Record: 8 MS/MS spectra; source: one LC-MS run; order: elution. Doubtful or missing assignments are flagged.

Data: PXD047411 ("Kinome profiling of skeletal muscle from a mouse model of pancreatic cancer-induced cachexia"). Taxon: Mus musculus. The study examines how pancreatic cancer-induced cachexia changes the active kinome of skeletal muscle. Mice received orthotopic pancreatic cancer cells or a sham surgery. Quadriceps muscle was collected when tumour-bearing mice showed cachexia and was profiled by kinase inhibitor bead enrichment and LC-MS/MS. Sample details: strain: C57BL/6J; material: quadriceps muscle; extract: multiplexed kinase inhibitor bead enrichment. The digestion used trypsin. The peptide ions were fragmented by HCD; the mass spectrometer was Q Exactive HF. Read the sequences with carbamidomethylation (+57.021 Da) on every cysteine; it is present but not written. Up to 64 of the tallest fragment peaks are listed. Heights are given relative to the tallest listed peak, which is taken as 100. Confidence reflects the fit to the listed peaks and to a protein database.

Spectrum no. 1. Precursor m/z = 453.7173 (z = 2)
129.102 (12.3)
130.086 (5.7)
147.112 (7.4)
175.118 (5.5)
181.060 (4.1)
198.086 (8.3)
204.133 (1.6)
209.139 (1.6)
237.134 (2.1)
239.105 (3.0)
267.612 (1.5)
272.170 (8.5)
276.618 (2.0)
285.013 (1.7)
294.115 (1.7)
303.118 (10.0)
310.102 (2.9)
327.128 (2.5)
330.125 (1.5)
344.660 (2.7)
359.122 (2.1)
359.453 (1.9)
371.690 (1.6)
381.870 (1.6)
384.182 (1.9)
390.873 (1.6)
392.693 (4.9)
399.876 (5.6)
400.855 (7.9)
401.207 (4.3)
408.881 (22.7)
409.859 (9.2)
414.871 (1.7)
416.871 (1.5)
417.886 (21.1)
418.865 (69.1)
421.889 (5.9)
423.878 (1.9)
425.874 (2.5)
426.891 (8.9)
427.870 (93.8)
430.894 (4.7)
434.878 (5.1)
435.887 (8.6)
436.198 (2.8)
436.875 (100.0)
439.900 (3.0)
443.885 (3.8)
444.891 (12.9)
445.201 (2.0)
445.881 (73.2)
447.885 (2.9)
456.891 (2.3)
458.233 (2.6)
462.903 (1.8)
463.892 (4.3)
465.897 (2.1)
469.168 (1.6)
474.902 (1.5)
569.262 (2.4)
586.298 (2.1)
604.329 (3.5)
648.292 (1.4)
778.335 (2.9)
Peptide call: unidentified
Observed mass: 905.420 Da

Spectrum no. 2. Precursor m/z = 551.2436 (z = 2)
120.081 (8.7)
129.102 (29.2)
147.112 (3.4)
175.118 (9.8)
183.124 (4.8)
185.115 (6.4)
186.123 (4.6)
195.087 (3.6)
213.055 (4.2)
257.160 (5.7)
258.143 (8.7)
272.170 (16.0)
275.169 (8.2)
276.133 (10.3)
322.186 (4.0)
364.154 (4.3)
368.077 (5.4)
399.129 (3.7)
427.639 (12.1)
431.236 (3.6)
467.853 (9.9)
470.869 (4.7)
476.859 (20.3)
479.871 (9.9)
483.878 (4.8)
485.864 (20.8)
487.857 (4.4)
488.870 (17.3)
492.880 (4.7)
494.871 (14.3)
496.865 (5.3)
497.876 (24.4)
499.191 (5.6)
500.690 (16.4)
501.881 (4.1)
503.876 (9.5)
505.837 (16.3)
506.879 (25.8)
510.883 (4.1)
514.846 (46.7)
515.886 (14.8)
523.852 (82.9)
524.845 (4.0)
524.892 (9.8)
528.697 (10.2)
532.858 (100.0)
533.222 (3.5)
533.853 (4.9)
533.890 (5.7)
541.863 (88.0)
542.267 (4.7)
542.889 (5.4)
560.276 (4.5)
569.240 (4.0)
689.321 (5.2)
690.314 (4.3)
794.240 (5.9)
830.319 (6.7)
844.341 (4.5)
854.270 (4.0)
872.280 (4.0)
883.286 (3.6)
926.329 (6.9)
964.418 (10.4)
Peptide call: no confident match
Observed mass: 1100.473 Da

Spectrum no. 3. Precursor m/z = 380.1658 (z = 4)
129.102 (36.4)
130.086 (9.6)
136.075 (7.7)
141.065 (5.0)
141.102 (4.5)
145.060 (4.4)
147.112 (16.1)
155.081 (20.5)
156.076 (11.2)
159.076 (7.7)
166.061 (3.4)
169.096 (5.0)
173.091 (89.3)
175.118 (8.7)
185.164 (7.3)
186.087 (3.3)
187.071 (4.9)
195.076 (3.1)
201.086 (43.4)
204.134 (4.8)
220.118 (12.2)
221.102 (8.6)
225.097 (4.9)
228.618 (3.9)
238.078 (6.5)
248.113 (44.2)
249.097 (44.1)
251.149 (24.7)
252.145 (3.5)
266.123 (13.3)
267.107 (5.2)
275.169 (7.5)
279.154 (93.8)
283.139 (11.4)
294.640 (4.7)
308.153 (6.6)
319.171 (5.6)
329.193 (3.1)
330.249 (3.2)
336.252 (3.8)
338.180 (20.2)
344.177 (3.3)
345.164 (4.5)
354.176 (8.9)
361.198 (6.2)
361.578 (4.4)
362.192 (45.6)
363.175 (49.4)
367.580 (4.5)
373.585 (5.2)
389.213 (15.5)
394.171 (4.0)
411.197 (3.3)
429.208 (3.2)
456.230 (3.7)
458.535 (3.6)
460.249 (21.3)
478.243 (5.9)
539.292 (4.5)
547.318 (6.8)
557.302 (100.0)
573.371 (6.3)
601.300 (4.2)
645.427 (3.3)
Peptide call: no reliable match
Observed mass: 1516.634 Da

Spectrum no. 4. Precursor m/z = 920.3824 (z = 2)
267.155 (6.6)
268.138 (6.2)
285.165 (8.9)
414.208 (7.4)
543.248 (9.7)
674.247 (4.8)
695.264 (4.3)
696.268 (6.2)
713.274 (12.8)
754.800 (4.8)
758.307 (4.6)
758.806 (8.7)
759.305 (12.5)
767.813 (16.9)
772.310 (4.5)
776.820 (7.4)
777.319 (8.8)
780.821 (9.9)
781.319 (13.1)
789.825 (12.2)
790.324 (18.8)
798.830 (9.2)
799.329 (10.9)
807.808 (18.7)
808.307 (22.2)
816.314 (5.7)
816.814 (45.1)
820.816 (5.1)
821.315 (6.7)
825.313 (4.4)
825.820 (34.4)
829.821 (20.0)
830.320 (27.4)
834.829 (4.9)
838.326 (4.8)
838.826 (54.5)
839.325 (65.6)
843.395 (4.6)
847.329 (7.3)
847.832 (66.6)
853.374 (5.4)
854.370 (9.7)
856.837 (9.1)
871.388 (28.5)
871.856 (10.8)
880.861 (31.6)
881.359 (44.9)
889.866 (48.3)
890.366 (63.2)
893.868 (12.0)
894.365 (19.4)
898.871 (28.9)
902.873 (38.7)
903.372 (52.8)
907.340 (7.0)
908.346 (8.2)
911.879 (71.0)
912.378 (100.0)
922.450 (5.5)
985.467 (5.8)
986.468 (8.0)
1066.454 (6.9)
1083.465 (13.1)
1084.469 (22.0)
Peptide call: QREEQAEPDGTEVADK plus a calcium ion in place of two protons (+37.947 Da), site not determined [tentative, 40%]
Observed mass: 1838.750 Da
Identified fragments:
267.155 (6.6) <b2-H2O>
268.138 (6.2) <b2-NH3>
285.165 (8.9) <b2>
414.208 (7.4) <b3>
543.248 (9.7) <b4>
674.247 (4.8) <?>
695.264 (4.3) <?>
696.268 (6.2) <?>
713.274 (12.8) <?>
754.800 (4.8) <?>
758.307 (4.6) <?>
758.806 (8.7) <?>
759.305 (12.5) <?>
767.813 (16.9) <?>
772.310 (4.5) <?>
776.820 (7.4) <?>
777.319 (8.8) <?>
780.821 (9.9) <?>
781.319 (13.1) <?>
789.825 (12.2) <b14++>
790.324 (18.8) <b14++ 13C>
798.830 (9.2) <?>
799.329 (10.9) <?>
807.808 (18.7) <?>
808.307 (22.2) <?>
816.314 (5.7) <?>
816.814 (45.1) <?>
820.816 (5.1) <?>
821.315 (6.7) <?>
825.313 (4.4) <?>
825.820 (34.4) <?>
829.821 (20.0) <?>
830.320 (27.4) <?>
834.829 (4.9) <?>
838.326 (4.8) <b15-H2O++>
838.826 (54.5) <?>
839.325 (65.6) <?>
843.395 (4.6) <a7>
847.329 (7.3) <b15++>
847.832 (66.6) <?>
853.374 (5.4) <b7-H2O>
854.370 (9.7) <?>
856.837 (9.1) <?>
871.388 (28.5) <b7>
871.856 (10.8) <?>
880.861 (31.6) <?>
881.359 (44.9) <?>
889.866 (48.3) <?>
890.366 (63.2) <?>
893.868 (12.0) <?>
894.365 (19.4) <?>
898.871 (28.9) <?>
902.873 (38.7) <?>
903.372 (52.8) <?>
907.340 (7.0) <?>
908.346 (8.2) <?>
911.879 (71.0) <?>
912.378 (100.0) <?>
922.450 (5.5) <?>
985.467 (5.8) <?>
986.468 (8.0) <?>
1066.454 (6.9) <?>
1083.465 (13.1) <b9>
1084.469 (22.0) <?>

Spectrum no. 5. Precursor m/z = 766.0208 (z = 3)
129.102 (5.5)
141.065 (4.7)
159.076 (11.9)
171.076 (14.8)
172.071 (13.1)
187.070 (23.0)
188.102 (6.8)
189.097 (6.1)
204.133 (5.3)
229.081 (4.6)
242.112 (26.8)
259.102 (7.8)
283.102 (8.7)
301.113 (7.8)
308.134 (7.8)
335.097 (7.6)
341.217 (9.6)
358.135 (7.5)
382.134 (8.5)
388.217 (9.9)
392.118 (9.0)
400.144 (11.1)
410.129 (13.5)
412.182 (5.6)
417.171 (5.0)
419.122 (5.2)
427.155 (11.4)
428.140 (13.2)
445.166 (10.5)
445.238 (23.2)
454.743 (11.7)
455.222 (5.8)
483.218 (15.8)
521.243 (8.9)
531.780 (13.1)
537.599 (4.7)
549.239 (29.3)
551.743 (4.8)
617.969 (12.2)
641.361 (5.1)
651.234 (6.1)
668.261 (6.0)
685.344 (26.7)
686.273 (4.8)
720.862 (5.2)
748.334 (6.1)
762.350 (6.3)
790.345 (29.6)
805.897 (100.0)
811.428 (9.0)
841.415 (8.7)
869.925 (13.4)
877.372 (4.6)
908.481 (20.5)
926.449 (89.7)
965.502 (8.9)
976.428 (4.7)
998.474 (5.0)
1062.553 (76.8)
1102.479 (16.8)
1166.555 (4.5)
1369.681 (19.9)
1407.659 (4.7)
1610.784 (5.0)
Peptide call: GENGSP[+15.9949]GAP[+15.9949]GAP[+15.9949]GHPGPP[+15.9949]GPVGPSGK [fair, 75%]
Observed mass: 2295.041 Da
Identified fragments:
129.102 (5.5) <y1-H2O>
141.065 (4.7) <?>
159.076 (11.9) <a2>
171.076 (14.8) <internal P[+15.9949]G>
172.071 (13.1) <internal NG>
187.070 (23.0) <b2>
188.102 (6.8) <?>
189.097 (6.1) <?>
204.133 (5.3) <y2>
229.081 (4.6) <?>
242.112 (26.8) <internal P[+15.9949]GA>
259.102 (7.8) <internal NGS>
283.102 (8.7) <b3-H2O>
301.113 (7.8) <b3>
308.134 (7.8) <internal P[+15.9949]GH>
335.097 (7.6) <?>
341.217 (9.6) <?>
358.135 (7.5) <b4>
382.134 (8.5) <?>
388.217 (9.9) <y4>
392.118 (9.0) <?>
400.144 (11.1) <?>
410.129 (13.5) <?>
412.182 (5.6) <internal P[+15.9949]GAP[+15.9949]G>
417.171 (5.0) <a5>
419.122 (5.2) <?>
427.155 (11.4) <b5-H2O>
428.140 (13.2) <b5-NH3>
445.166 (10.5) <b5>
445.238 (23.2) <y5>
454.743 (11.7) <y10++>
455.222 (5.8) <?>
483.218 (15.8) <internal P[+15.9949]GAP[+15.9949]GA>
521.243 (8.9) <?>
531.780 (13.1) <y12++>
537.599 (4.7) <?>
549.239 (29.3) <internal P[+15.9949]GAP[+15.9949]GH>
551.743 (4.8) <?>
617.969 (12.2) <?>
641.361 (5.1) <y7>
651.234 (6.1) <?>
668.261 (6.0) <b8-H2O>
685.344 (26.7) <y15++>
686.273 (4.8) <b8>
720.862 (5.2) <y16++>
748.334 (6.1) <?>
762.350 (6.3) <?>
790.345 (29.6) <?>
805.897 (100.0) <y18++>
811.428 (9.0) <y9>
841.415 (8.7) <y19++>
869.925 (13.4) <y20++>
877.372 (4.6) <?>
908.481 (20.5) <y10>
926.449 (89.7) <y21++>
965.502 (8.9) <y11>
976.428 (4.7) <?>
998.474 (5.0) <y23++>
1062.553 (76.8) <y12>
1102.479 (16.8) <?>
1166.555 (4.5) <?>
1369.681 (19.9) <y15>
1407.659 (4.7) <?>
1610.784 (5.0) <y18>

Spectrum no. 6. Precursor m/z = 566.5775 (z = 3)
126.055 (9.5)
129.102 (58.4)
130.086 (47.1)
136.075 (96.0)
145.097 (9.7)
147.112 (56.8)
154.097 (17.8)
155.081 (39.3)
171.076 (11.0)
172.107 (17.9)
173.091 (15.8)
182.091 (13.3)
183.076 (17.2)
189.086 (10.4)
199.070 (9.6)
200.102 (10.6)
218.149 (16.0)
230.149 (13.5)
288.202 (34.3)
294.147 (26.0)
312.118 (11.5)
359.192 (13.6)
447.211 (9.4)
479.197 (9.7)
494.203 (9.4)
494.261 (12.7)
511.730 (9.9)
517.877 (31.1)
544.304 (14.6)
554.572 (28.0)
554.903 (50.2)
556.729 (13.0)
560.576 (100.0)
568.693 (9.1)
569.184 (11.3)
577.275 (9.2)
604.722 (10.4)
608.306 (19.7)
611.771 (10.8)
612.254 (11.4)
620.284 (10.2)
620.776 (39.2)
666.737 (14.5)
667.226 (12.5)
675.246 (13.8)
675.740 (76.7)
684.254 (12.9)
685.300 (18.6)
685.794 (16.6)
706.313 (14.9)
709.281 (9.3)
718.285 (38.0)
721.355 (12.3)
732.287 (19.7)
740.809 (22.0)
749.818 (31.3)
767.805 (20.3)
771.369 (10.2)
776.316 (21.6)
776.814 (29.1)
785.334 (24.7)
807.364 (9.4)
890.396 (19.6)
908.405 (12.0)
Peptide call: QAEEAEEQSNVNLAK with a calcium ion in place of two protons (+37.947 Da); the site is not settled [tentative, 40%]
Observed mass: 1696.711 Da
Identified fragments:
126.055 (9.5) <?>
129.102 (58.4) <y1-H2O>
130.086 (47.1) <y1-NH3>
136.075 (96.0) <?>
145.097 (9.7) <?>
147.112 (56.8) <y1>
154.097 (17.8) <?>
155.081 (39.3) <?>
171.076 (11.0) <?>
172.107 (17.9) <a2>
173.091 (15.8) <?>
182.091 (13.3) <b2-H2O>
183.076 (17.2) <b2-NH3>
189.086 (10.4) <?>
199.070 (9.6) <?>
200.102 (10.6) <b2>
218.149 (16.0) <y2>
230.149 (13.5) <?>
288.202 (34.3) <?>
294.147 (26.0) <?>
312.118 (11.5) <b3-NH3>
359.192 (13.6) <?>
447.211 (9.4) <?>
479.197 (9.7) <?>
494.203 (9.4) <?>
494.261 (12.7) <?>
511.730 (9.9) <y9-H2O++>
517.877 (31.1) <?>
544.304 (14.6) <?>
554.572 (28.0) <?>
554.903 (50.2) <?>
556.729 (13.0) <?>
560.576 (100.0) <parent-H2O+++>
568.693 (9.1) <?>
569.184 (11.3) <?>
577.275 (9.2) <?>
604.722 (10.4) <?>
608.306 (19.7) <?>
611.771 (10.8) <y11-H2O++>
612.254 (11.4) <?>
620.284 (10.2) <?>
620.776 (39.2) <y11++>
666.737 (14.5) <?>
667.226 (12.5) <?>
675.246 (13.8) <?>
675.740 (76.7) <?>
684.254 (12.9) <?>
685.300 (18.6) <y12++>
685.794 (16.6) <?>
706.313 (14.9) <?>
709.281 (9.3) <?>
718.285 (38.0) <?>
721.355 (12.3) <?>
732.287 (19.7) <?>
740.809 (22.0) <y13-H2O++>
749.818 (31.3) <y13++>
767.805 (20.3) <?>
771.369 (10.2) <?>
776.316 (21.6) <?>
776.814 (29.1) <?>
785.334 (24.7) <y14++>
807.364 (9.4) <?>
890.396 (19.6) <?>
908.405 (12.0) <?>

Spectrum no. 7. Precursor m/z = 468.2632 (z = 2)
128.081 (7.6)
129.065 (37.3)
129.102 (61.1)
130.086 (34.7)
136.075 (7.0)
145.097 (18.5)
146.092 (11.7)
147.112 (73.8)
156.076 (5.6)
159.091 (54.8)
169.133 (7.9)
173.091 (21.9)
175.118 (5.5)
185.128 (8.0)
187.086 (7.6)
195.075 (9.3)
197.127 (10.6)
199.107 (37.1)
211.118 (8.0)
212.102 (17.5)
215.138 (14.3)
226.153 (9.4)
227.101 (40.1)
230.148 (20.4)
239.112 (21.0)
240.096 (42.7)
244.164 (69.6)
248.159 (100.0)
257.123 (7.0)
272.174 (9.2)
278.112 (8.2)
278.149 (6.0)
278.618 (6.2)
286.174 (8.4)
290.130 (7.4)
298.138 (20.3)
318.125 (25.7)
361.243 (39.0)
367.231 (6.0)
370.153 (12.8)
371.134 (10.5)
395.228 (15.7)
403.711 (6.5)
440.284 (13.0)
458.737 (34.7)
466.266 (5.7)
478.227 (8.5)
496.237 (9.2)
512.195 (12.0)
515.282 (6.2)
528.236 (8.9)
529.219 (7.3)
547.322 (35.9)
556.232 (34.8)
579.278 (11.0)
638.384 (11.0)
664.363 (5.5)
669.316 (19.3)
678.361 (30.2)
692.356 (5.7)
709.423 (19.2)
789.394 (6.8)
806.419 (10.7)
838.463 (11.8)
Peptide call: PEAPTPVPK [firm, 99%]
Modified residues: none
Theoretical neutral mass: 934.5124 Da
Cleavages seen: 6 of 8
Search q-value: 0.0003
Observed mass: 934.512 Da
Identified fragments:
128.081 (7.6) <?>
129.065 (37.3) <?>
129.102 (61.1) <y1-H2O>
130.086 (34.7) <y1-NH3>
136.075 (7.0) <?>
145.097 (18.5) <?>
146.092 (11.7) <?>
147.112 (73.8) <y1>
156.076 (5.6) <?>
159.091 (54.8) <?>
169.133 (7.9) <?>
173.091 (21.9) <?>
175.118 (5.5) <?>
185.128 (8.0) <?>
187.086 (7.6) <?>
195.075 (9.3) <?>
197.127 (10.6) <?>
199.107 (37.1) <a2>
211.118 (8.0) <?>
212.102 (17.5) <?>
215.138 (14.3) <?>
226.153 (9.4) <y2-H2O>
227.101 (40.1) <b2>
230.148 (20.4) <?>
239.112 (21.0) <?>
240.096 (42.7) <?>
244.164 (69.6) <y2>
248.159 (100.0) <?>
257.123 (7.0) <?>
272.174 (9.2) <?>
278.112 (8.2) <?>
278.149 (6.0) <?>
278.618 (6.2) <?>
286.174 (8.4) <?>
290.130 (7.4) <?>
298.138 (20.3) <b3>
318.125 (25.7) <?>
361.243 (39.0) <?>
367.231 (6.0) <?>
370.153 (12.8) <?>
371.134 (10.5) <?>
395.228 (15.7) <internal PTPV>
403.711 (6.5) <?>
440.284 (13.0) <y4>
458.737 (34.7) <?>
466.266 (5.7) <?>
478.227 (8.5) <b5-H2O>
496.237 (9.2) <b5>
512.195 (12.0) <?>
515.282 (6.2) <?>
528.236 (8.9) <?>
529.219 (7.3) <?>
547.322 (35.9) <?>
556.232 (34.8) <?>
579.278 (11.0) <?>
638.384 (11.0) <y6>
664.363 (5.5) <a7>
669.316 (19.3) <?>
678.361 (30.2) <?>
692.356 (5.7) <b7>
709.423 (19.2) <y7>
789.394 (6.8) <?>
806.419 (10.7) <?>
838.463 (11.8) <y8>

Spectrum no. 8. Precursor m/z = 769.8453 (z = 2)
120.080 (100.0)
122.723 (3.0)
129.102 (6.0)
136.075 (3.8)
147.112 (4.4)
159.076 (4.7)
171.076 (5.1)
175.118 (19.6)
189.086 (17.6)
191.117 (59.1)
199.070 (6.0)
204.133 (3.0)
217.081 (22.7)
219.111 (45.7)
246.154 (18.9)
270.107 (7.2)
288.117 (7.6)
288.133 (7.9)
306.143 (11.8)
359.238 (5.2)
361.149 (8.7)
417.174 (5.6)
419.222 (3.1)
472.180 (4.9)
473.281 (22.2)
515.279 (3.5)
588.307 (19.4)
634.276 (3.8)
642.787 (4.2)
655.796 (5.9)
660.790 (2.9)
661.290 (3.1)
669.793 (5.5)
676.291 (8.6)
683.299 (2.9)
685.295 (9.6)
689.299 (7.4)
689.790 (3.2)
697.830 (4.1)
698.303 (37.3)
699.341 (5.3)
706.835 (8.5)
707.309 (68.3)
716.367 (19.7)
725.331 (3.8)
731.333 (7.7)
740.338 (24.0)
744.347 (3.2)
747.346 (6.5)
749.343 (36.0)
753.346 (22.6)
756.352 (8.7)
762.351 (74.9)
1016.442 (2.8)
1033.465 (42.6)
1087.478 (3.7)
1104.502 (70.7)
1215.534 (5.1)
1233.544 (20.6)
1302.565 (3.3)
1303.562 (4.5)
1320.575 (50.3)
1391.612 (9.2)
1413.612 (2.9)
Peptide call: FASEAN[-17.0265]GYQDNIAR [fair, 75%]
Observed mass: 1537.676 Da
Identified fragments:
120.080 (100.0) <immonium F>
122.723 (3.0) <?>
129.102 (6.0) <?>
136.075 (3.8) <immonium Y>
147.112 (4.4) <?>
159.076 (4.7) <internal AS>
171.076 (5.1) <?>
175.118 (19.6) <y1>
189.086 (17.6) <internal SE-CO>
191.117 (59.1) <a2>
199.070 (6.0) <internal SE-H2O>
204.133 (3.0) <?>
217.081 (22.7) <internal SE>
219.111 (45.7) <b2>
246.154 (18.9) <y2>
270.107 (7.2) <internal ASE-H2O>
288.117 (7.6) <internal ASE>
288.133 (7.9) <b3-H2O>
306.143 (11.8) <b3>
359.238 (5.2) <y3>
361.149 (8.7) <?>
417.174 (5.6) <b4-H2O>
419.222 (3.1) <?>
472.180 (4.9) <?>
473.281 (22.2) <y4>
515.279 (3.5) <?>
588.307 (19.4) <y5>
634.276 (3.8) <?>
642.787 (4.2) <?>
655.796 (5.9) <?>
660.790 (2.9) <y12++>
661.290 (3.1) <y12++ 13C>
669.793 (5.5) <?>
676.291 (8.6) <?>
683.299 (2.9) <?>
685.295 (9.6) <?>
689.299 (7.4) <?>
689.790 (3.2) <?>
697.830 (4.1) <?>
698.303 (37.3) <?>
699.341 (5.3) <y6-NH3>
706.835 (8.5) <?>
707.309 (68.3) <?>
716.367 (19.7) <y6>
725.331 (3.8) <?>
731.333 (7.7) <?>
740.338 (24.0) <?>
744.347 (3.2) <?>
747.346 (6.5) <?>
749.343 (36.0) <?>
753.346 (22.6) <?>
756.352 (8.7) <?>
762.351 (74.9) <?>
1016.442 (2.8) <y9-NH3>
1033.465 (42.6) <y9>
1087.478 (3.7) <y10-NH3>
1104.502 (70.7) <y10>
1215.534 (5.1) <y11-H2O>
1233.544 (20.6) <y11>
1302.565 (3.3) <y12-H2O>
1303.562 (4.5) <y12-H2O 13C>
1320.575 (50.3) <y12>
1391.612 (9.2) <y13>
1413.612 (2.9) <?>